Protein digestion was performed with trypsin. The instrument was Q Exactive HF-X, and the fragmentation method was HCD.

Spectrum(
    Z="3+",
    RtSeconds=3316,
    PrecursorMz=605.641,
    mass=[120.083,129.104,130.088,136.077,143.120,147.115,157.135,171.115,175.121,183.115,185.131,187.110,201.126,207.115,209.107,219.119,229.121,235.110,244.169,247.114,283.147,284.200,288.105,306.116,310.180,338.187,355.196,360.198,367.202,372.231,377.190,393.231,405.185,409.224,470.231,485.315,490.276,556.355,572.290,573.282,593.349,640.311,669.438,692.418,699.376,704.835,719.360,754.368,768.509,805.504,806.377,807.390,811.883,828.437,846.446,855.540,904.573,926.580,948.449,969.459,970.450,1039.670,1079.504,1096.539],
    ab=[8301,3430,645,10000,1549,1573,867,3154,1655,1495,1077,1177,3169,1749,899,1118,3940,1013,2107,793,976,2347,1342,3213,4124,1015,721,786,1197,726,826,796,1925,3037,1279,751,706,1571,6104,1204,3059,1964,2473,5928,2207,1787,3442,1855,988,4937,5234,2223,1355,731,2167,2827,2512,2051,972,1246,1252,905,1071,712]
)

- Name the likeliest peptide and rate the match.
  KTPSLGDFYSFYAYR - 0.99

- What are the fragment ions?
  - 175.121: y1
- 338.187: y2
- 409.224: y3
- 572.290: y4
- 719.360: y5
- 969.459: y7
- 699.376: b7
- 846.446: b8
- 1096.539: b10
- 310.180: b3-NH3
- 828.437: b8-H2O
- 811.883: b14-H2O(2+)
- 470.231: int. PSLGD
- 120.083: F immonium
- 136.077: Y immonium
Probable co-eluting peptide: VALASVLALQPK/2 at m/z 605.39, with y1 147.115, b2 171.115, y2 244.169, b3 284.200, y3 372.231, y4 485.315, y5 556.355, y6 669.438, y7 768.509, y8 855.540, y9 926.580, y10 1039.670